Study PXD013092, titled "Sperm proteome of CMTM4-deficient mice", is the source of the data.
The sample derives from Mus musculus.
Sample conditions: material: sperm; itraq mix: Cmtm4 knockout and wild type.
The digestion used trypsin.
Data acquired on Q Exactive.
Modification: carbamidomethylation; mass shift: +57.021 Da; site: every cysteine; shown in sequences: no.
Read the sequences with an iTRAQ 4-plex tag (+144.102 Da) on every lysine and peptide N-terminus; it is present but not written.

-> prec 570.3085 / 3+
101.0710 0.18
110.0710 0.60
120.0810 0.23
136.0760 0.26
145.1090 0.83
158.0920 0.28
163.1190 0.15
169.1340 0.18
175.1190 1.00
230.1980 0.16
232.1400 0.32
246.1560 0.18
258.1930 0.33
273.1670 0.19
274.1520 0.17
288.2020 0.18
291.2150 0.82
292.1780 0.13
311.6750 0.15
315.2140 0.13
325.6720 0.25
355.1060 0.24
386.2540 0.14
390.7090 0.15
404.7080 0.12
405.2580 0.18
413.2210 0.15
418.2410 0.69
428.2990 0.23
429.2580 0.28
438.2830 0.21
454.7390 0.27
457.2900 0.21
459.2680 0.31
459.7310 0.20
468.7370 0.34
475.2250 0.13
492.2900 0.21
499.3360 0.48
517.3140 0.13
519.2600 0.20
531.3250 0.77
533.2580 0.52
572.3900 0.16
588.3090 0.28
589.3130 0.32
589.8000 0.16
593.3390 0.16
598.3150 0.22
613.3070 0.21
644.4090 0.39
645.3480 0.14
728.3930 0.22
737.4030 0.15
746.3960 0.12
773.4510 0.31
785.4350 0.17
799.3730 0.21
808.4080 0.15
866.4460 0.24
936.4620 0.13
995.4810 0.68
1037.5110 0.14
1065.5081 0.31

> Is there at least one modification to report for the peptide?
Nope.

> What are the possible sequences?
GRYEASQELLGSVR
Confidence: confident

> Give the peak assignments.
immonium Q = 101.0710 | immonium Y = 136.0760 | tag ion = 145.1090 | y1-NH3 = 158.0920 | y1 = 175.1190 | b4++ = 325.6720 | b6++ = 404.7080 | y4 = 418.2410 | b7-H2O++ = 459.7310 | b7++ = 468.7370 | y5 = 531.3250 | b8++ = 533.2580 | b9++ = 589.8000 | y6 = 644.4090 | y7 = 773.4510 | b6 = 808.4080 | b7 = 936.4620 | a8 = 1037.5110 | b8 = 1065.5081

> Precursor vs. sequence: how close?
The theoretical m/z is 570.3081, which gives an error of +0.6 ppm.